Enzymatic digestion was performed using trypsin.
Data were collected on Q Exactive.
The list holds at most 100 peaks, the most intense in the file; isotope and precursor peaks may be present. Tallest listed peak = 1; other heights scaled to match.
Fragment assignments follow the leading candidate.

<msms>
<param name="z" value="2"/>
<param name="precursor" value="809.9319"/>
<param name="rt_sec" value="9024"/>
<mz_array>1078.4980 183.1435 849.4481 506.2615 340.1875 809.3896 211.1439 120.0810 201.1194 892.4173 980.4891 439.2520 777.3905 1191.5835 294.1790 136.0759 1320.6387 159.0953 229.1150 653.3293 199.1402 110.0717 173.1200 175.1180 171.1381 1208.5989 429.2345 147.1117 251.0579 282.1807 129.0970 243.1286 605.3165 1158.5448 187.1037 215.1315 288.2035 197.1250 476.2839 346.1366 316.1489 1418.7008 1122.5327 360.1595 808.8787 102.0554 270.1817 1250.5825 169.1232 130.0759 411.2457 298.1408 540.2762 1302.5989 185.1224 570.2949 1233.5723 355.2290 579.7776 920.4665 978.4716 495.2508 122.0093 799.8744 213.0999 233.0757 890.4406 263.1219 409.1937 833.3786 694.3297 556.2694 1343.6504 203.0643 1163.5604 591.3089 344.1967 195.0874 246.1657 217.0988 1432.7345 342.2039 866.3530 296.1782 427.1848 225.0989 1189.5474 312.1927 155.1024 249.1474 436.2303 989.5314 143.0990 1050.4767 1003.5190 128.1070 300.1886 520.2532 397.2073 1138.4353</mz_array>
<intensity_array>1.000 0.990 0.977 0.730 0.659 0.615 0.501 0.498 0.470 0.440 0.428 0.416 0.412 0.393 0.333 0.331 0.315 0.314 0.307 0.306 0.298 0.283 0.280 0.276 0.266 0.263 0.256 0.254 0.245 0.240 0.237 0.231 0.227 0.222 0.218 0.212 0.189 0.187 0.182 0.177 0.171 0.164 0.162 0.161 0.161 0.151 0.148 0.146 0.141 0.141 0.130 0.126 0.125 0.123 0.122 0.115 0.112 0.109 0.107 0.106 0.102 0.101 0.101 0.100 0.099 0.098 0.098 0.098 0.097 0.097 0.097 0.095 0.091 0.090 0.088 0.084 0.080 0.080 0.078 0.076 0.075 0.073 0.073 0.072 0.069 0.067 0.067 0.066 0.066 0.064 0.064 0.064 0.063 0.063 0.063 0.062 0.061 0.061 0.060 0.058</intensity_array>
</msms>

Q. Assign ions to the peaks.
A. 147.11: y1 +K, 294.18: y2 +F, 506.26: y4 +PD, 653.33: y5 +F, 849.45: y7 +PV, 980.49: y8 +M, 540.28: y9++ +V, 1208.60: y10 +E, 201.12: b2 +VT, 1191.58: y10-NH3, 270.18: a3, 312.19: internal TPL, 340.19: internal PLE, 342.20: internal LEV, 344.20: internal PVF, 360.16: internal EVM, 439.25: internal PLEV, 570.29: internal PLEVM, 102.06: imm(E), 120.08: imm(F)

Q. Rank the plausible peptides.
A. VTPLEVMPVFPDFK, probability 99%

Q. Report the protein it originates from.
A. RNA polymerase II-associated factor 1 homolog (PAF1, A0A8V0XVQ2), residues 268 to 281.

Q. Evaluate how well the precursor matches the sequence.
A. Calculation gives m/z 809.9311, hence an error of +1.0 ppm.

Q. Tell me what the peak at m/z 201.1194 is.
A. It is b2 at m/z 201.1194: the first 2 residues (VT), charge 1+.

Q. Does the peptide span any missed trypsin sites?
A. The peptide contains none.